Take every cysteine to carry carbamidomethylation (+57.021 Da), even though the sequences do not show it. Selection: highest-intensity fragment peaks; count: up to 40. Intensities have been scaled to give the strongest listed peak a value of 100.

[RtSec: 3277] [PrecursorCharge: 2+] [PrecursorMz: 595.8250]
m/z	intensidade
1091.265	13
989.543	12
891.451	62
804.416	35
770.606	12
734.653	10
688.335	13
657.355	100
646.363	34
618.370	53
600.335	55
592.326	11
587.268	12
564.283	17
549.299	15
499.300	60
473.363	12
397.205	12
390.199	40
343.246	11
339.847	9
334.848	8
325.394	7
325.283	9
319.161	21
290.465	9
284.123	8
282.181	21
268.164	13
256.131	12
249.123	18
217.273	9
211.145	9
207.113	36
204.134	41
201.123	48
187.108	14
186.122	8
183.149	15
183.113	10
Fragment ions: y2 +GK at 204.134; y3 +D at 319.161; y4 +A at 390.199; y6 +PL at 600.335; y7 +G at 657.355; y9 +SF at 891.451; b2 +IS at 201.123; y2-H2O at 186.122; y2-NH3 at 187.108; b2-H2O at 183.113; b3-H2O at 282.181; internal PL-CO at 183.149; internal PL at 211.145; internal GPL at 268.164; internal PLAD at 397.205
Rank 1: ISVSFGPLADGK (prob. 99%)
Chemical formula: C54H87N13O17; Mass error: +1.0 ppm; Explained intensity: 51%; From protein: EF-hand domain-containing protein (LMXM_08_29_1170, E9ALV6); Location: 189-200; Taxon: Leishmania mexicana; Order not fixed by the main ion series: I1-S2, S4-F5, P7-L8, G11-K12

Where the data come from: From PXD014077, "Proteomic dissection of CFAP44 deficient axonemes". The sample comes from Leishmania mexicana MHOM/GT/2001/U1103. Sample details: strain: MHOM/GT/2001/U1103 Cas9 T7; material: flagellar skeletons (axonemes) of promastigotes; genotype: parental (Cas9 T7); extract: detergent- and salt-insoluble flagellar skeleton fraction. The proteins were cleaved with trypsin. The spectra come from Q Exactive, and fragmentation was by HCD.